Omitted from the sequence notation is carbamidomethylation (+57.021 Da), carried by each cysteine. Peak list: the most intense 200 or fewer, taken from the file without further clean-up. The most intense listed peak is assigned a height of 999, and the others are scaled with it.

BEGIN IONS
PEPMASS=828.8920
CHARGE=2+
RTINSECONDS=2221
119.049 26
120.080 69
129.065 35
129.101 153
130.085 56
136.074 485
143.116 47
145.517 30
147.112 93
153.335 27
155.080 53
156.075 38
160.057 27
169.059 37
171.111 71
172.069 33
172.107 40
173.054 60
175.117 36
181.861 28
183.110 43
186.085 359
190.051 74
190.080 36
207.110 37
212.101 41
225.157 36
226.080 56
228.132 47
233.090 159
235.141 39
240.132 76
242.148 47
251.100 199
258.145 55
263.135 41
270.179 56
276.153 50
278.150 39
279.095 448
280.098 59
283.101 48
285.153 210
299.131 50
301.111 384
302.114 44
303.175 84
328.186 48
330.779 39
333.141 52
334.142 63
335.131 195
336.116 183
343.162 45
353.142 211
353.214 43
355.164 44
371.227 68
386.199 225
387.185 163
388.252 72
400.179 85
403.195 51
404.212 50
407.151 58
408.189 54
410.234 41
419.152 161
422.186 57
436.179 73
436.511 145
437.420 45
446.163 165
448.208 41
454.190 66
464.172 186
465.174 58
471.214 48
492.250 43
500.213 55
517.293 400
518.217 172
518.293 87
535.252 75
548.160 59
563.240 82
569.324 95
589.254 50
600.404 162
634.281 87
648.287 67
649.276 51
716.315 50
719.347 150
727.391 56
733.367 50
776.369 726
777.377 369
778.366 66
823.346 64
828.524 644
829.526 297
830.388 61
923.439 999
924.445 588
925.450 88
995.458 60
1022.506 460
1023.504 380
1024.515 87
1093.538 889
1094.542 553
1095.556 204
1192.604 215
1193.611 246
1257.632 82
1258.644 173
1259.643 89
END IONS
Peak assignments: 147.112 y1 +K, 276.153 y2 +E, 404.212 y3 +Q, 517.293 y4 +L, 719.347 y6 +SD, 776.369 y7 +G, 923.439 y8 +F, 1022.506 y9 +V, 1093.538 y10 +A, 1192.604 y11 +V, 279.095 b2 +YD, 336.116 b3 +G, 464.172 b4 +Q, 563.240 b5 +V, 634.281 b6 +A, 129.101 y1-H2O, 130.085 y1-NH3, 258.145 y2-H2O, 386.199 y3-H2O, 387.185 y3-NH3, 446.163 b4-H2O, 716.315 b7-NH3, 251.100 a2, 436.179 a4, 143.116 VA-CO internal, 171.111 VA internal, 173.054 DG internal, 186.085 GQ internal, 228.132 QV internal, 242.148 LQ internal, 270.179 VAV internal, 285.153 GQV internal, 301.111 DGQ internal, 400.179 DGQV internal, 407.151 FGSD internal, 120.080 imm. F, 136.074 imm. Y, 280.098 b2 isotope, 302.114 DGQ internal isotope, 465.174 b4 isotope, 518.293 y4 isotope, 777.377 y7 isotope, 924.445 y8 isotope, 925.450 y8 2nd isotope, 1023.504 y9 isotope, 1024.515 y9 2nd isotope, 1094.542 y10 isotope, 1193.611 y11 isotope
Best candidate: YDGQVAVFGSDLQEK via the M+1 peak (probable)
Molecular formula: C73H110N18O26; Share of listed intensity explained: 66%; Backbone bonds with an ion: 12 of 14; Observed mass: 1655.769 Da (M+1 peak); Order not fixed by the main ion series: Y1-D2, S10-D11

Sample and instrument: organism=Homo sapiens. Peptides were generated by digestion with trypsin. Precursor fragmentation: HCD.